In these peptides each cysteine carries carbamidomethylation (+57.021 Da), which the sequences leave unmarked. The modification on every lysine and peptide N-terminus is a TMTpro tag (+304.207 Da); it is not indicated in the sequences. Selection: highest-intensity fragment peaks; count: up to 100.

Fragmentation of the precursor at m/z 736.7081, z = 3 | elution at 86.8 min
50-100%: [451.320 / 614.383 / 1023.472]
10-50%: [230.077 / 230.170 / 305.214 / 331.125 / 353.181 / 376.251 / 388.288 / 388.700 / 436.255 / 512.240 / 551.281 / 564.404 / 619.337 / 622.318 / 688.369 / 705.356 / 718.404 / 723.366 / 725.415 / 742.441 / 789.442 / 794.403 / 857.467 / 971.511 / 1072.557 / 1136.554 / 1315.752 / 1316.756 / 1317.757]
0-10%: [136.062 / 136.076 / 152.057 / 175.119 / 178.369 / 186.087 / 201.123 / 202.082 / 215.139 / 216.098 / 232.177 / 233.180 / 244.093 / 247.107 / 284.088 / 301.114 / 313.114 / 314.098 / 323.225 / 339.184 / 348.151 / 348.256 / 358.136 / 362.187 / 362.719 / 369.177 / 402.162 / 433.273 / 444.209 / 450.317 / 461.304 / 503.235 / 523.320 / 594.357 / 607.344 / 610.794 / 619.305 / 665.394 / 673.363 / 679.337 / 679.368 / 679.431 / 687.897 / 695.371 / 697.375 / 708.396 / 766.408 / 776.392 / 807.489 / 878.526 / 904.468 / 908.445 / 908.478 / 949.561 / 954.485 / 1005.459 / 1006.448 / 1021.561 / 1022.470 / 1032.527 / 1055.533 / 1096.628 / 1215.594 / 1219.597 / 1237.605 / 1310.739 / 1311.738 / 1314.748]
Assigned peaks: 136.076: imm Y, 186.087: internal AN, 202.082: internal ND-CO, 215.139: internal IT, 216.098: internal TN, 230.077: internal ND, 244.093: internal DQ, 301.114: internal AND, 305.214: tag ion, 313.114: internal TND-H2O, 331.125: internal TND, 358.136: internal NDQ, 402.162: internal TAND, 436.255: b(1), 444.209: internal NDIT, 451.320: y(1), 551.281: b(2), 614.383: y(2), 622.318: b(3), 695.371: a(4), 705.356: b(4)-H2O, 723.366: b(4), 725.415: y(3)-NH3, 742.441: y(3), 766.408: a(5), 776.392: b(5)-H2O, 794.403: b(5), 857.467: y(4), 908.445: b(6), 954.485: y(5)-NH3, 971.511: y(5), 1005.459: b(7)-H2O, 1006.448: b(7)-NH3, 1023.472: b(7), 1055.533: y(6)-NH3, 1072.557: y(6), 1136.554: b(8), 1219.597: b(9)-H2O, 1237.605: b(9)
Interpretation: MDATANDITNDQYK
Confidence: confident, 99%
Formula: C81[13C]14H152N20[15N]4O33S; Matched intensity: 61%; Bond coverage: 13 of 13; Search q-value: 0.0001; Precursor neutral mass: 2207.102 Da; Order not fixed by the main ion series: none
Probable co-eluting peptide: AFAAGADIK (2+, m/z 736.44): 523.320: b(2), 564.404: y(2), 594.357: b(3), 665.394: b(4), 679.431: y(3), 807.489: y(5), 878.526: y(6), 908.478: b(7), 949.561: y(7), 1021.561: b(8), 1096.628: y(8)

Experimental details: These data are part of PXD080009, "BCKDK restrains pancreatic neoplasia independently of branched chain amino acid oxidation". Derived from Mus musculus. Sample conditions: material: pancreas tissue; extract: phosphopeptide enrichment (Fe-NTA). Proteins were cut into peptides with trypsin. Acquisition details: instrument Orbitrap Fusion Lumos, fragmentation HCD.